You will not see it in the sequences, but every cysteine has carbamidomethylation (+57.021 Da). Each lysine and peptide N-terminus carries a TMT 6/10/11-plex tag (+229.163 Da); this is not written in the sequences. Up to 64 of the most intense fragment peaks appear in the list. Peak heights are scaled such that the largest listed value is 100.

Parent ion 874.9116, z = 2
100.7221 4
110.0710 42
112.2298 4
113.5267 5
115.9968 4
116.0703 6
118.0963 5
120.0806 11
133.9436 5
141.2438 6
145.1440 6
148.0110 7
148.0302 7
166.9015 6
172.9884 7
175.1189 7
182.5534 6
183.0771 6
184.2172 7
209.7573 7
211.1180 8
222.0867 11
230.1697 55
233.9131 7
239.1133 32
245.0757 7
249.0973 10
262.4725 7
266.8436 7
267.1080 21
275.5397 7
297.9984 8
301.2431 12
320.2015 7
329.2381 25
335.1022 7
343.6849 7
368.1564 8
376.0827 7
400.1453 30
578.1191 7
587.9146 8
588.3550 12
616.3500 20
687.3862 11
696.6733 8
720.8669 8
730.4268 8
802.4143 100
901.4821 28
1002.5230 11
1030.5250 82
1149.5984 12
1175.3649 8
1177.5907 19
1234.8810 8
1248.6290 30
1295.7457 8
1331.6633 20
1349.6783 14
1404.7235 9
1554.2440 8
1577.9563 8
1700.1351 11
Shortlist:
1. VTGEADVEFATHED, almost certain
Mods: only the fixed ones | Molecular formula: C72[13C]4H114N17[15N]O29 | Calculated monoisotopic mass: 1747.8104 Da | Precursor error: -1.0 ppm | Explained intensity: 69% | Peptide ends: one end was not made by the enzyme | Stretches of unproven order: T2-E4, H12-D14
Interpreted peaks: 110.0710 is immonium H; 120.0806 is immonium F; 211.1180 is internal TH-CO; 230.1697 is whole tag; 239.1133 is internal TH; 245.0757 is y2-H2O; 249.0973 is internal HE-H2O; 267.1080 is internal HE; 301.2431 is a1; 329.2381 is b1; 368.1564 is internal THE; 400.1453 is y3; 588.3550 is a4; 616.3500 is b4; 687.3862 is b5; 802.4143 is b6; 901.4821 is b7; 1002.5230 is a8; 1030.5250 is b8; 1149.5984 is a9; 1177.5907 is b9; 1248.6290 is b10; 1331.6633 is b11-H2O; 1349.6783 is b11

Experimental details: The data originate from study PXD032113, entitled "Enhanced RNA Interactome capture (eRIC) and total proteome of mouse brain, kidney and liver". This one is from Mus musculus. Ex vivo enhanced RNA interactome capture (eRIC) was used to define the RNA-bound proteomes of mouse brain, kidney and liver, comparing UV-crosslinked organ cryosections with non-crosslinked controls and with the total proteome input. Recorded for this sample: strain: C57BL/6J; genotype: wild type. Digestion was done with trypsin. Mass spectrometer: Orbitrap Fusion Lumos.